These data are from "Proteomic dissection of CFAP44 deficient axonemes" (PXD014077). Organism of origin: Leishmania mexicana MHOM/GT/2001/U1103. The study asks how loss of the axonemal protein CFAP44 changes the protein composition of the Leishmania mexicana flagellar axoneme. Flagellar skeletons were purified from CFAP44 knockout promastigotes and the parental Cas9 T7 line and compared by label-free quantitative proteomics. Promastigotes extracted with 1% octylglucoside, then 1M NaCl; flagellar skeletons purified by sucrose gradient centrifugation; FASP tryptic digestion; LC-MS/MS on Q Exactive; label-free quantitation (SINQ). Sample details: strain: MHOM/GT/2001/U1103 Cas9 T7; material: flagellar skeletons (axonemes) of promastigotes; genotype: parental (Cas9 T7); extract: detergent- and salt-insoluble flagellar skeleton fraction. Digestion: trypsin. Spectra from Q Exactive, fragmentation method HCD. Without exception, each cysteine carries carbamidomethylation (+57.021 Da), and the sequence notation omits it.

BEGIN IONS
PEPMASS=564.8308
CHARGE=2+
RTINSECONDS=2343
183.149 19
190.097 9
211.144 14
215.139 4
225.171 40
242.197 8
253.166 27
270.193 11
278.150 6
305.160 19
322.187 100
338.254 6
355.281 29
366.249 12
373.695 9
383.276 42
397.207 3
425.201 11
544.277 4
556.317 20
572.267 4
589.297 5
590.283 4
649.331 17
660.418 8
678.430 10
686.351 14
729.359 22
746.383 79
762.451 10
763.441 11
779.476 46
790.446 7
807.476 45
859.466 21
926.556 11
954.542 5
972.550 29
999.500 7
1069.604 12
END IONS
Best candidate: RLIPPTEFR
Estimated probability: 99%
Runners-up: none
Modifications: none
Formula: C52H85N15O13
Calculated mass: 1127.6451 Da
Error: +1.7 ppm
Bond coverage: 7 of 8
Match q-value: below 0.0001
From protein: Uncharacterized protein (LMXM_25_2200, E9AXV4)
Position in protein: 116-124
Taxon: Leishmania mexicana
Neutral mass: 1127.647 Da
Peak labels:
- 183.149: IP-CO internal
- 211.144: IP internal
- 242.197: a2
- 253.166: b2-NH3
- 270.193: b2
- 305.160: y2-NH3
- 322.187: y2
- 355.281: a3
- 366.249: b3-NH3
- 373.695: y6++
- 383.276: b3
- 425.201: PPTE internal
- 556.317: parent-NH3++
- 572.267: PPTEF internal
- 649.331: y5
- 660.418: b6-H2O
- 678.430: b6
- 729.359: y6-NH3
- 746.383: y6
- 779.476: a7
- 790.446: b7-NH3
- 807.476: b7
- 859.466: y7
- 954.542: b8
- 972.550: y8